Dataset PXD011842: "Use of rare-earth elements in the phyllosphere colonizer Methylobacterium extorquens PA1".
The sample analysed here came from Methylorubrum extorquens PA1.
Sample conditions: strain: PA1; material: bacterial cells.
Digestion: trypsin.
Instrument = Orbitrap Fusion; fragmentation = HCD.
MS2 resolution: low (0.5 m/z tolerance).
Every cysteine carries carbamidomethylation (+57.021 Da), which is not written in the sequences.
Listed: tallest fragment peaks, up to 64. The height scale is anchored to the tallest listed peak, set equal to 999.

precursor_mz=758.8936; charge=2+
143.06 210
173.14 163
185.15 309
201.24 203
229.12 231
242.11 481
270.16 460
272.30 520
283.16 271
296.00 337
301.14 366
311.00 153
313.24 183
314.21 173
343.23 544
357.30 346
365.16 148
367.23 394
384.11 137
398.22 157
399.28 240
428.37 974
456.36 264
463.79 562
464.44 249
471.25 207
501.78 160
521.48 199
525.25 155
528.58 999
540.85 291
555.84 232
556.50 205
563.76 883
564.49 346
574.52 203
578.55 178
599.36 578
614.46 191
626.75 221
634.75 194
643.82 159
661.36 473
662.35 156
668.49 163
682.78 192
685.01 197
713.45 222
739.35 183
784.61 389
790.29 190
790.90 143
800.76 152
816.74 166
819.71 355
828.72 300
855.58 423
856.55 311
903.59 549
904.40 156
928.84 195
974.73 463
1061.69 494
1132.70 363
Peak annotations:
272.30 → y2 +PR
343.23 → y3 +A
574.52 → y5 +CA
661.36 → y6 +S
790.29 → y7 +E
903.59 → y8 +L
974.73 → y9 +A
1061.69 → y10 +S
1132.70 → y11 +A
456.36 → b5
614.46 → b7 +SA
556.50 → y5-H2O
367.23 → b4-H2O
525.25 → b6-H2O
185.15 → a2
662.35 → y6 iso1
904.40 → y8 iso1
Top candidate: VLTAASALESCAAPR
Estimated probability: 99%
Lower-ranked matches: n/a
Modified residues: only the fixed ones
Mass error: +0.7 ppm
Explained intensity: 29%
Bonds covered: 9 of 14
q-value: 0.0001
Protein: Trypsin-like peptidase domain-containing protein (KEC54_08130, A0AAX3WMR2)
Species: Methylorubrum extorquens
Neutral mass: 1515.773 Da